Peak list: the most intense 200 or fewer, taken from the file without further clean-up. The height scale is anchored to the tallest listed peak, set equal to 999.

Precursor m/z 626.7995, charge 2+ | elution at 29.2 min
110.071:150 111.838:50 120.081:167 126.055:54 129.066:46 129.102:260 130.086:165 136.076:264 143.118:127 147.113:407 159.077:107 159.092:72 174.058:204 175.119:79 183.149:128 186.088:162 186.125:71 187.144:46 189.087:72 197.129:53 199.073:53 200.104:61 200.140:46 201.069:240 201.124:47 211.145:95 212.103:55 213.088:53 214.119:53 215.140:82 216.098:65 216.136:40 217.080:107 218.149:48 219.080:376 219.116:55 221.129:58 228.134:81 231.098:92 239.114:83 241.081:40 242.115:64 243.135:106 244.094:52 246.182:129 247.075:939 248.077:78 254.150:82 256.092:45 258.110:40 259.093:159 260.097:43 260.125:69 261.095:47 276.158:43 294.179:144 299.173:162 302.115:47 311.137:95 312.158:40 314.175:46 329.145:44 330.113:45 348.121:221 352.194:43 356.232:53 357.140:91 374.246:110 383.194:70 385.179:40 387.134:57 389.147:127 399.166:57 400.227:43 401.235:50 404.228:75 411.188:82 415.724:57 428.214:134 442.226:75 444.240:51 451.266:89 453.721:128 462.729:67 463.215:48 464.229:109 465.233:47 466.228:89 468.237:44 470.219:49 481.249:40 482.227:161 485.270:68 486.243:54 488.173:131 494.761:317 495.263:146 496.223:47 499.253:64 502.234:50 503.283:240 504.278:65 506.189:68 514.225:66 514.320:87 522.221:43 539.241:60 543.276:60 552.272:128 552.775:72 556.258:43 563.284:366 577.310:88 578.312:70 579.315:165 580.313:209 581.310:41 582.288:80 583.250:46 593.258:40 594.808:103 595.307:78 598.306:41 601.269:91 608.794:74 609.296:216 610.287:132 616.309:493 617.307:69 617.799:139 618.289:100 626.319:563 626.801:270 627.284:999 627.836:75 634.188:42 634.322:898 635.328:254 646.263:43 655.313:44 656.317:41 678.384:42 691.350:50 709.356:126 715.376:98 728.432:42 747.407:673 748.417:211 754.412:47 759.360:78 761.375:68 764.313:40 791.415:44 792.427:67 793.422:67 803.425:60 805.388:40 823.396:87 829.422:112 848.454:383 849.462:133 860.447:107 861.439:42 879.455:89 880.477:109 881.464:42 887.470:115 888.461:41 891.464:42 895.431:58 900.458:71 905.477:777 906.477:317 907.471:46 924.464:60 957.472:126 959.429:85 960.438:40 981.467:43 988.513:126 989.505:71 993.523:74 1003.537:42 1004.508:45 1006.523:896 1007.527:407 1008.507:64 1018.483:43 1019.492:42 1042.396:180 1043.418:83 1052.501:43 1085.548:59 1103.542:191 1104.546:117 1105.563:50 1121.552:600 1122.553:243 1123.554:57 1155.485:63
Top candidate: MDTGTIMEQVK
P(correct): 0.99
Theoretical neutral mass: 1251.5839 Da
Error: +0.4 ppm
Intensity explained: 49%
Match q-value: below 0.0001
Measured neutral mass: 1251.584 Da
Order not shown by the fragments: E8-Q9
Matched peaks: 247.075 is b(2) | 634.322 is y(5) | 1006.523 is y(9) | 905.477 is y(8) | 747.407 is y(6) | 1121.552 is y(10) | 616.309 is y(5)-H2O | 147.113 is y(1) | 1007.527 is y(9) M+1 | 848.454 is y(7) | 219.080 is a(2) | 906.477 is y(8) M+1 | 494.761 is y(9)-H2O++ | 626.801 is p++ | 129.102 is y(1)-H2O | 635.328 is y(5) M+1 | 1122.553 is y(10) M+1 | 503.283 is y(4) | 348.121 is b(3) | 1103.542 is y(10)-H2O | 130.086 is y(1)-NH3 | 495.263 is y(9)-H2O++ M+1 | 617.799 is p-H2O++ | 849.462 is y(7) M+1 | 246.182 is y(2) | 552.272 is y(10)-H2O++ | 389.147 is int. MEQ | 988.513 is y(9)-H2O | 1104.546 is y(10)-H2O M+1 | 887.470 is y(8)-H2O | 159.077 is int. TG | 217.080 is int. DT | 618.289 is p-NH3++ | 601.269 is b(6)-H2O | 215.140 is int. TI | 228.134 is int. QV | 248.077 is b(2) M+1 | 552.775 is y(10)-H2O++ M+1 | 189.087 is int. DT-CO | 989.505 is y(9)-NH3 | 260.125 is int. TGT | 617.307 is y(5)-H2O M+1 | 506.189 is b(5) | 485.270 is y(4)-H2O | 242.115 is int. TGT-H2O | 415.724 is y(7)-H2O++ | 387.134 is b(4)-H2O | 1123.554 is y(10) M+2 | 199.073 is int. DT-H2O | 356.232 is y(3)-H2O | 197.129 is int. TI-H2O | 444.240 is y(8)-H2O++ | 502.234 is int. IMEQ | 187.144 is int. TI-CO | 200.140 is int. QV-CO | 330.113 is b(3)-H2O | 258.110 is int. EQ
Probably co-isolated: HTIVEENTGANVPDWAK, charge 3, m/z 627.64; its peaks: 218.149 is y(2) | 239.114 is b(2) | 404.228 is y(3) | 451.266 is b(4) | 580.313 is b(5) | 709.356 is b(6) | 715.376 is y(6) | 823.396 is b(7) | 829.422 is y(7) | 900.458 is y(8) | 957.472 is y(9) | 981.467 is b(9) | 1052.501 is b(10)

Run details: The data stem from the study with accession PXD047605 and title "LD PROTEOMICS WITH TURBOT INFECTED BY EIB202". The sample under study is from Scophthalmus maximus. Recorded for this sample: material: liver lipid droplets; time: 48 hours post-injection; treatment: PBS injection (control). The protease used was trypsin. Run on Q Exactive HF, fragmented with HCD.